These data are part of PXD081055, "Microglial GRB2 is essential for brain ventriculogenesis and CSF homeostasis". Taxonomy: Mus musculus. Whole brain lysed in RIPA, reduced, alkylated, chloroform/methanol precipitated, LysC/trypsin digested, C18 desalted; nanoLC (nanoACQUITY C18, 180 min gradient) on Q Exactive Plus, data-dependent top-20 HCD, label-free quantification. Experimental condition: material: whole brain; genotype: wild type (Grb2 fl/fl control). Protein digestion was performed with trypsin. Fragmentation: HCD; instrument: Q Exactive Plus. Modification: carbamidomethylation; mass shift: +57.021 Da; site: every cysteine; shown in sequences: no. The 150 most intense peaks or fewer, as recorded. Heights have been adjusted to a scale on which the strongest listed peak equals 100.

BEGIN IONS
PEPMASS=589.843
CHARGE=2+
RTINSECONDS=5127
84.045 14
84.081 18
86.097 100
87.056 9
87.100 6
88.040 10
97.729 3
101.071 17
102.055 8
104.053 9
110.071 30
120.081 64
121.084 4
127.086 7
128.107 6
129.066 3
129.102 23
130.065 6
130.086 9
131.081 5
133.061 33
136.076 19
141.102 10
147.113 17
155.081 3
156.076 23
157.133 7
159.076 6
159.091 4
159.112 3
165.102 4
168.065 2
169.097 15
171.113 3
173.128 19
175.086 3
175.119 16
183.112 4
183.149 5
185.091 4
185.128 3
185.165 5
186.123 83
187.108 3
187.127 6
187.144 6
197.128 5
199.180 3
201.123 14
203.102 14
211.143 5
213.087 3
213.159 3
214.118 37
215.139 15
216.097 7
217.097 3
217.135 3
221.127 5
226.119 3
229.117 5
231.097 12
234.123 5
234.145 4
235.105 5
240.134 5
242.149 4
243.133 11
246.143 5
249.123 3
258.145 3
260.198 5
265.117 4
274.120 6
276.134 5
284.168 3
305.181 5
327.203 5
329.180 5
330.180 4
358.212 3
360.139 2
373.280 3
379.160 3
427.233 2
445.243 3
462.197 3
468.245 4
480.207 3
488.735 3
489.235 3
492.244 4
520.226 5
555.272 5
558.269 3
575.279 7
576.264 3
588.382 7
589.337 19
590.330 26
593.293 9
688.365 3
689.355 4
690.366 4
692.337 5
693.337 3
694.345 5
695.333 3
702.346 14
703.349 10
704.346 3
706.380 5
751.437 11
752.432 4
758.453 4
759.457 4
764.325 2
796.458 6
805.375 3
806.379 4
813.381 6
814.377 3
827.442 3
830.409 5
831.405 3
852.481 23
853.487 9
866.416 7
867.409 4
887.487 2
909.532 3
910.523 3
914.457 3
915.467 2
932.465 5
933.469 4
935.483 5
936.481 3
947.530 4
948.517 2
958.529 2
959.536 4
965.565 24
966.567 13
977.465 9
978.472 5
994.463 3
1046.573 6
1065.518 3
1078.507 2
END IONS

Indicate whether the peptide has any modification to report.
No modification to report.

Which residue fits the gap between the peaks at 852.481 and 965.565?
Observed 113.084, residue mass 113.084, matched to leucine or isoleucine (L/I).

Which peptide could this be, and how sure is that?
NVITYSQIIK (99%)

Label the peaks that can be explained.
84.05 (imm(Q-NH3)), 84.08 (imm(K-NH3)), 86.10 (imm(L/I)), 87.06 (a1+), 87.10 (imm(L/I) 13C), 101.07 (imm(Q)), 129.10 (y1-H2O+), 130.09 (y1-NH3+), 136.08 (imm(Y)), 147.11 (y1+), 186.12 (a2+), 187.13 (a2+ 13C), 214.12 (b2+), 260.20 (y2+), 327.20 (b3+), 329.18 (internal SQI), 373.28 (y3+), 379.16 (internal YSQ), 480.21 (internal TYSQ), 492.24 (internal YSQI), 751.44 (y6+), 852.48 (y7+), 853.49 (y7+ 13C), 965.57 (y8+), 966.57 (y8+ 13C)

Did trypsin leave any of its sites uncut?
The peptide contains none.

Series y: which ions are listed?
y1, y2, y3, y6, y7 and y8.

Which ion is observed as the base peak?
The m/z 86.097 peak is imm(L/I), meaning the immonium ion of leucine or isoleucine.